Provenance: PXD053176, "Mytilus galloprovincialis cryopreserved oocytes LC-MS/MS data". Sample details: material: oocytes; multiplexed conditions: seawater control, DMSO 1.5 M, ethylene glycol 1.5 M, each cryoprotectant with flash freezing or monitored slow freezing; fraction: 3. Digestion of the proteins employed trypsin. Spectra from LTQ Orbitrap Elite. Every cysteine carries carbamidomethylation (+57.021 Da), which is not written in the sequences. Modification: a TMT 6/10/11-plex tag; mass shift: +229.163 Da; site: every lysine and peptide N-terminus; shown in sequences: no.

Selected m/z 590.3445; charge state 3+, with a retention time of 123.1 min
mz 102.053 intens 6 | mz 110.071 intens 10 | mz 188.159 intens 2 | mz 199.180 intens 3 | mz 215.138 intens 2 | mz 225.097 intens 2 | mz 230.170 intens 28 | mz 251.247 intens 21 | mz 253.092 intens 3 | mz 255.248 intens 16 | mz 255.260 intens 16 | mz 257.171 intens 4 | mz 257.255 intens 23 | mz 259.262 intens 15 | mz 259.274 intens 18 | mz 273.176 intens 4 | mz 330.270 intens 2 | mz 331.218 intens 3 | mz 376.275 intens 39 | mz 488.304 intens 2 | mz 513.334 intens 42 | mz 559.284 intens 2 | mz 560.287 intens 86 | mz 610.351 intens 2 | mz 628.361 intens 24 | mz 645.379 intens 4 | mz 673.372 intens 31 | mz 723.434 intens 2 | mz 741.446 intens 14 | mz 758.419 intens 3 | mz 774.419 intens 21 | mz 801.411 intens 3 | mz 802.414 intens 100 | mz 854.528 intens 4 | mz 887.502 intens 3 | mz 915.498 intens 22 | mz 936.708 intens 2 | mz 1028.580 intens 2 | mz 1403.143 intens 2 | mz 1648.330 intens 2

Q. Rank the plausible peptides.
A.
* TNDIEIIIDHK [0.99]

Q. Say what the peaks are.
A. 376.275 -> y1; 513.334 -> y2; 257.171 -> y2++; 628.361 -> y3; 741.446 -> y4; 854.528 -> y5; 331.218 -> b1; 560.287 -> b3; 673.372 -> b4; 802.414 -> b5; 915.498 -> b6; 1028.580 -> b7; 610.351 -> y3-H2O; 723.434 -> y4-H2O; 645.379 -> a4; 774.419 -> a5; 887.502 -> a6; 225.097 -> internal DH-CO; 253.092 -> internal DH; 102.053 -> E immonium; 110.071 -> H immonium; 230.170 -> cleaved tag

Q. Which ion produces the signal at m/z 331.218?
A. m/z 331.218 = b1; the first residue (T), charge 1+.

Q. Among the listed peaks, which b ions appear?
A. b1, b3, b4, b5, b6 and b7.